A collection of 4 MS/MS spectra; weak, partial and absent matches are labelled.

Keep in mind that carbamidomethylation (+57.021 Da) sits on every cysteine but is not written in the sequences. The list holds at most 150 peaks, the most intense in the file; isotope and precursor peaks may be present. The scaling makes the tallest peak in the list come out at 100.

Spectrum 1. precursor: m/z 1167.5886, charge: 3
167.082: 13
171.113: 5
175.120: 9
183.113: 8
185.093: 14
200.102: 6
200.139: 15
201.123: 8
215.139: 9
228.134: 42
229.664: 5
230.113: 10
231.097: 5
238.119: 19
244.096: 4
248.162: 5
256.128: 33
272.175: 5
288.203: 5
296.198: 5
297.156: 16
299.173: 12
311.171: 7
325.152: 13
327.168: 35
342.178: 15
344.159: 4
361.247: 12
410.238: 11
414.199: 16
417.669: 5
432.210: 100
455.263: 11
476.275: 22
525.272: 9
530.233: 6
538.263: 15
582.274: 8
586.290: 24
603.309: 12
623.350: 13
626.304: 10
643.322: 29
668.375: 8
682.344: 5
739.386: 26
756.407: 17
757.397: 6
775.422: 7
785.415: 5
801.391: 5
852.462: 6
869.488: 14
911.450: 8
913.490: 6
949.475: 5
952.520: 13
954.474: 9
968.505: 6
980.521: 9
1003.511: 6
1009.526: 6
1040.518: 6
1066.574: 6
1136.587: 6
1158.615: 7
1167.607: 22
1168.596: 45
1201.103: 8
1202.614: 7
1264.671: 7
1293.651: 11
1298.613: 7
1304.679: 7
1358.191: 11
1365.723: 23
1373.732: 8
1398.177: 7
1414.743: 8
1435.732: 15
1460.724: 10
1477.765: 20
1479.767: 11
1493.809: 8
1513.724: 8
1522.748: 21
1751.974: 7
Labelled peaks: a3 (200.139); b3 (228.134); y2 (248.162); b4-NH3 (325.152); b4 (342.178); y3 (361.247); internal GELN (414.199); b5 (455.263); y4 (476.275); b6-NH3 (525.272); y8 (952.520); y17-H2O(2+) (1003.511); y9 (1066.574); y19(2+) (1136.587); y12 (1365.723); y13 (1493.809); y26-NH3(2+) (1513.724)
Proposed sequence: GGLNLSNEELAQTFTEWNKGELNSYLIDITK isolated at M+3 [0.70]; else GGLNLSNEELAQ[Deamidated]TFTEWNKGELNSYLIDITK isolated at M+2 [0.10]
Either deamidation, or the instrument picked a heavier isotope.

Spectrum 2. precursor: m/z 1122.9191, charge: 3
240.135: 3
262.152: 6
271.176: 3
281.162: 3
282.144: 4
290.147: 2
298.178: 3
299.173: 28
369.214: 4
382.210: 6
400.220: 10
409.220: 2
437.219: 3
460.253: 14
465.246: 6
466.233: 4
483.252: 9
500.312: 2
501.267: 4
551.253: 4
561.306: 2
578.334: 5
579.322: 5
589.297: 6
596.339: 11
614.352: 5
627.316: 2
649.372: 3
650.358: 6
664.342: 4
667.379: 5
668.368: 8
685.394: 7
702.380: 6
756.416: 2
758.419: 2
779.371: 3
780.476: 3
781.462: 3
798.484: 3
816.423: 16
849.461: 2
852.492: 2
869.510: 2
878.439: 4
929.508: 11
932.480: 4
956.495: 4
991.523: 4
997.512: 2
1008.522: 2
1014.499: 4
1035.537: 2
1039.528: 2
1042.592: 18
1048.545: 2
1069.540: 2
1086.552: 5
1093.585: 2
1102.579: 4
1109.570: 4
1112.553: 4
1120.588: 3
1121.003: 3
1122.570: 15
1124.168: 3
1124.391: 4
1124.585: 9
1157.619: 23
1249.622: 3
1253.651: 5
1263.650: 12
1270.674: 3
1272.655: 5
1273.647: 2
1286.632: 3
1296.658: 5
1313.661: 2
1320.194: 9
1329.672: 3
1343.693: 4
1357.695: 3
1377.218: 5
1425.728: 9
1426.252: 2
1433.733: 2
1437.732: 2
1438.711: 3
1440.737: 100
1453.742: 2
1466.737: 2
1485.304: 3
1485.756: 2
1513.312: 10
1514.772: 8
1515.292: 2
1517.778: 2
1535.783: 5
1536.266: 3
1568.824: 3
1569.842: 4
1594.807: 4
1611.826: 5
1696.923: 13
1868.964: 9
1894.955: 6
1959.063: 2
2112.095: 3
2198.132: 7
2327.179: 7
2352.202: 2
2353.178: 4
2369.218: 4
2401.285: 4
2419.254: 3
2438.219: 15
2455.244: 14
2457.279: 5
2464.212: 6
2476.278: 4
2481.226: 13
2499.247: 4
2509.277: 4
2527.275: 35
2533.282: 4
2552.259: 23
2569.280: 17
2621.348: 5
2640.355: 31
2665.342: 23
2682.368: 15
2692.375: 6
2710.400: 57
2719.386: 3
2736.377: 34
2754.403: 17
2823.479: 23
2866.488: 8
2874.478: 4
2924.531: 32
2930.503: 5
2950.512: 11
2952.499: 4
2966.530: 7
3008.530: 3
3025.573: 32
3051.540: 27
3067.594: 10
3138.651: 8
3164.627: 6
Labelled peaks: none
Proposed sequence: none found

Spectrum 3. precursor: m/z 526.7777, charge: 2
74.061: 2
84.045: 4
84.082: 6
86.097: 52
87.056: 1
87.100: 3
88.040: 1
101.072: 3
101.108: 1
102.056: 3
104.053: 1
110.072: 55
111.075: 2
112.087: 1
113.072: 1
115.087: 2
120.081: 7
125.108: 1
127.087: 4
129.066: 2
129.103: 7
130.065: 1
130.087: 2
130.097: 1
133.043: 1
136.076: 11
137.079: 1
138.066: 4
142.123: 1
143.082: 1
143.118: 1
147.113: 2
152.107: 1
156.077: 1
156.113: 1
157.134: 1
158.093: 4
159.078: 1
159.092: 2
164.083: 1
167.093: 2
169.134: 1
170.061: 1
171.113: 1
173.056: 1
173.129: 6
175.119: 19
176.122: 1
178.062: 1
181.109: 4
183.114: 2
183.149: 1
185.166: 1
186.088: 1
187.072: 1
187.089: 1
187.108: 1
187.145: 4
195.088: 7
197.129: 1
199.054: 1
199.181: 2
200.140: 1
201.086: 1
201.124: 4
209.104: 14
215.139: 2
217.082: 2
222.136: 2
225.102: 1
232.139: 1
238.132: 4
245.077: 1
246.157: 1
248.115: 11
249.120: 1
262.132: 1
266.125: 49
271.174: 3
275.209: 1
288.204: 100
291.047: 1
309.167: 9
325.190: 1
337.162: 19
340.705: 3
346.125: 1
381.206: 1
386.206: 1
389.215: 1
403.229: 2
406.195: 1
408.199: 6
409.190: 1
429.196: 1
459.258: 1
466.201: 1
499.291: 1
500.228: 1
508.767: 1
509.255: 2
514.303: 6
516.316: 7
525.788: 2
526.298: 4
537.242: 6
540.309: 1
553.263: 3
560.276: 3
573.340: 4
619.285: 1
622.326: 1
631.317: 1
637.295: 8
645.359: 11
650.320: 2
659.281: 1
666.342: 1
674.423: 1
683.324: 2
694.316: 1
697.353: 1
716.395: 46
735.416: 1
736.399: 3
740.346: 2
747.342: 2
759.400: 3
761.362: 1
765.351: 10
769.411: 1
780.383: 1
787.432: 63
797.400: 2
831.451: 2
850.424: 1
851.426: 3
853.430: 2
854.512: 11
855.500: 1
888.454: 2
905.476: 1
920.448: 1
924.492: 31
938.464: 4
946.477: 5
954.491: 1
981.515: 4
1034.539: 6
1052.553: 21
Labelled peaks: immonium E-H2O (84.045); immonium L/I (86.097); immonium L/I isotope (87.100); immonium D (88.040); a2 (101.072); immonium E (102.056); immonium H (110.072); immonium H isotope (111.075); immonium R-NH3 (112.087); internal AA-CO (115.087); b2 (129.066); internal AA (143.082); y1-NH3 (158.093); internal GH-CO (167.093); y1 (175.119); y1 isotope (176.122); internal HA-CO (181.109); internal GH (195.088); internal AE (201.086); internal HA (209.104); a3 (238.132); b3-H2O (248.115); b3-H2O isotope (249.120); b3 (266.125); y2-NH3 (271.174); y2 (288.204); a4 (309.167); b4 (337.162); y3-NH3 (386.206); y3 (403.229); b5 (408.199); internal AELD (429.196); y4-NH3 (499.291); y4 (516.316); b6 (537.242); y5 (645.359); y6 (716.395); b8-H2O (747.342); b8 (765.351); y7 (787.432); y8 (924.492); y9 (981.515); precursor (1052.553)
Proposed sequence: AGHAAELDLR [0.99]
Precursor error: -0.2 ppm
Order taken from the database: none

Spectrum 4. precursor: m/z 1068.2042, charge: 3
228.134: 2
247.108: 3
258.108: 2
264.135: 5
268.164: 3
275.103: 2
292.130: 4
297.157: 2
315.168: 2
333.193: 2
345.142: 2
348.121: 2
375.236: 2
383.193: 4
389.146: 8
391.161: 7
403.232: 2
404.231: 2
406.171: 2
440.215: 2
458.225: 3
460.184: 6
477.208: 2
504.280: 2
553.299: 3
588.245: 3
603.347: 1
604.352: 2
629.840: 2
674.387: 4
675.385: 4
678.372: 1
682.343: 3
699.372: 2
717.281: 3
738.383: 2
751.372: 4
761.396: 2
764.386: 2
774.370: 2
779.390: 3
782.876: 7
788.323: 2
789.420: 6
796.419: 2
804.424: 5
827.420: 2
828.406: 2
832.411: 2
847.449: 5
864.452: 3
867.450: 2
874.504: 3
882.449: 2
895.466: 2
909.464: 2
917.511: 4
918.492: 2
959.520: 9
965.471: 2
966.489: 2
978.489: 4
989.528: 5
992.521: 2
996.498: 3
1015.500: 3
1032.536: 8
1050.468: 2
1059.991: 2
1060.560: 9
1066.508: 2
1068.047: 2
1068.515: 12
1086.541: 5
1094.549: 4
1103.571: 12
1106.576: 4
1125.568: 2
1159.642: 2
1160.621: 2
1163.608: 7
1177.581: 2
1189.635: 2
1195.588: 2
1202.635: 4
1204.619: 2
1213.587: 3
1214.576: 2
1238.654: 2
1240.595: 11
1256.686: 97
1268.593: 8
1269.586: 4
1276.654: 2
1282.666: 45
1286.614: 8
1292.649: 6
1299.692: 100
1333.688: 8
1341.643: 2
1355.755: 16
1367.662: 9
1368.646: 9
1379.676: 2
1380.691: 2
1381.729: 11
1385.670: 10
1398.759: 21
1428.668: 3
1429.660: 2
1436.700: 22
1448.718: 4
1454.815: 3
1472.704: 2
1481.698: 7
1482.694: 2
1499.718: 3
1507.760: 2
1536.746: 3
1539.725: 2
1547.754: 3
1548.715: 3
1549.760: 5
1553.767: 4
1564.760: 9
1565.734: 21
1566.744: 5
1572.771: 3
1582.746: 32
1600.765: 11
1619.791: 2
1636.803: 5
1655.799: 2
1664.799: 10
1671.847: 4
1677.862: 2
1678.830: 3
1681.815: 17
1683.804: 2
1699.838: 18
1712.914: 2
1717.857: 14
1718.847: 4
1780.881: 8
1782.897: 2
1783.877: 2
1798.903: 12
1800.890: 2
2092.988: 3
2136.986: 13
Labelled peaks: b3 (258.108); b8 (751.372); y7-H2O (761.396); y7 (779.390); y16(2+) (828.406); b9 (864.452); y9 (965.471); b11 (992.521); y10 (1066.508); y11-H2O (1195.588); y11 (1213.587); b14 (1333.688); y13 (1341.643); y14 (1428.668); y14 isotope (1429.660); b15 (1448.718); b16 (1547.754); y16 (1655.799)
Proposed sequence: AADGSHIVLGAQNVDVNLSGAFTGETSAEMLK [0.55]

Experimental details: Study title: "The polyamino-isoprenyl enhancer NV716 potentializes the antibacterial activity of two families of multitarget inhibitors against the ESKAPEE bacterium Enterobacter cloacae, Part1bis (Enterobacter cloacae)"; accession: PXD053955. The sample derives from Enterobacter cloacae. Digestion protease: trypsin. What were the spectra measured on? Q Exactive Plus. Fragment peaks have been charge-reduced to 1+ wherever their charge could be determined.